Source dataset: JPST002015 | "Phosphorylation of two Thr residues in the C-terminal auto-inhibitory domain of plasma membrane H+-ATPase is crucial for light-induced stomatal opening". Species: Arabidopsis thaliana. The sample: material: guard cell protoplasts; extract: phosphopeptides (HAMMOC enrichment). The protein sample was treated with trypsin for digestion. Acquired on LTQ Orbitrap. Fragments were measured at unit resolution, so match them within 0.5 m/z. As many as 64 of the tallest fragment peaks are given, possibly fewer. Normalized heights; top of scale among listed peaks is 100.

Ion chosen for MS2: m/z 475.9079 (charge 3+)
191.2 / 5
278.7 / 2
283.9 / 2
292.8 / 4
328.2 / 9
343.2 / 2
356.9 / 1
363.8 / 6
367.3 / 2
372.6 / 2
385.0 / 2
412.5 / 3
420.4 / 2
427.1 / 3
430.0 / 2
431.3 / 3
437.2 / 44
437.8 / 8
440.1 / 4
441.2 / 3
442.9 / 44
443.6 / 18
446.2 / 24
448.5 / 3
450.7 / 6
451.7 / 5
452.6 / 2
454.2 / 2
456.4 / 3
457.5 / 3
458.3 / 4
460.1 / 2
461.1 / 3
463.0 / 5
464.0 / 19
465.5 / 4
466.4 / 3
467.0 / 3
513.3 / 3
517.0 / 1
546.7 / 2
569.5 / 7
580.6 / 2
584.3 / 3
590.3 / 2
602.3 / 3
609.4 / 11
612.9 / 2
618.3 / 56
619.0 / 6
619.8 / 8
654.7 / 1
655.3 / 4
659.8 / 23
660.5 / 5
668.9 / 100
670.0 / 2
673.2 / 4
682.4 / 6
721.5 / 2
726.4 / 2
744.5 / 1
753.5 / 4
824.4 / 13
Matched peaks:
191.2	y2 +TA
602.3	y6
682.4	b6
753.5	b7 +A
824.4	b8 +A
618.3	b12^2+
668.9	b13^2+ +T
446.2	b13^3+
513.3	b5-H3PO4
609.4	b12-H2O^2+
659.8	b13-H2O^2+
328.2	b7-H3PO4^2+ or y7-H2O^2+
443.6	precursor-H3PO4^3+
Peptide call: SRLS[+79.9663]SAAAKPSVTA (confidence 0.50) / S[+79.9663]RLSSAAAKPSVTA (confidence 0.25) / SRLSS[+79.9663]AAAKPSVTA (confidence 0.15) / SRLSSAAAKPS[+79.9663]VTA (confidence 0.05)